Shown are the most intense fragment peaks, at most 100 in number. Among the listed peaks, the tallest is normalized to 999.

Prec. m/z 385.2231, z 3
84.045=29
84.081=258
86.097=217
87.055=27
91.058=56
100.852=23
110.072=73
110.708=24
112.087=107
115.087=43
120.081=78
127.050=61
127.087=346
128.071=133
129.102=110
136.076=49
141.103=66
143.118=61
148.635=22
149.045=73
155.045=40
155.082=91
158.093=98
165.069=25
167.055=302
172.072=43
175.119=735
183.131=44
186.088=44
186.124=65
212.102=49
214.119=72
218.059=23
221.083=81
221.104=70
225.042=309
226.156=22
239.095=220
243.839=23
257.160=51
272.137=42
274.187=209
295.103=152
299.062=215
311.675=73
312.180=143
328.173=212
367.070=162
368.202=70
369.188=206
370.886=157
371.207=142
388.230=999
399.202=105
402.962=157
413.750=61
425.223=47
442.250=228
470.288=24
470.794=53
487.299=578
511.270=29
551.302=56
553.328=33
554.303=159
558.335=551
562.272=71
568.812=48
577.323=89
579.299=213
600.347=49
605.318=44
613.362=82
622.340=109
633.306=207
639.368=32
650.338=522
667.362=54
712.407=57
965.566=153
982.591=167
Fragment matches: Imm-N 87.055 | Imm-R-NH3 112.087 | b2-NH3 155.045 | y1-NH3 158.093 | b2 172.072 | y1 175.119 | int VN-CO 186.124 | int VN 214.119 | y2-NH3 257.160 | y2 274.187 | b3 328.173 | int NRP 368.202 | y3-NH3 371.207 | y3 388.230 | y7^2+ 413.750 | b4 425.223 | y4 487.299 | y5 558.335 | b5-NH3 579.299 | a6 639.368 | b6-NH3 650.338 | b6 667.362 | y6-NH3 712.407 | y8-NH3 965.566 | y8 982.591
Best hit: GNRPK[Carbamyl]AVNVR
Confidence in the match: good, 90%
Mods: carbamylation on K5
Molecular formula: C47H84N20O14
Precursor mass error: -0.1 ppm
Intensity explained: 48%
Bond coverage: 8 of 9
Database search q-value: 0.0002

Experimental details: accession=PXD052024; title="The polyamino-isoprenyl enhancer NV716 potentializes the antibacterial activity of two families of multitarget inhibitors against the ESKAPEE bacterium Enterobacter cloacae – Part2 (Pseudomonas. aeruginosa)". The sample material stems from Pseudomonas aeruginosa BWHPSA046. The sample: strain: PAO1; material: total cell lysate; extract: streptavidin enrichment of desthiobiotin-clicked proteins. Digestion of the proteins employed trypsin. Acquisition instrument: Q Exactive Plus. Processing: isotope clusters collapsed and converted to charge 1; other peaks left as measured.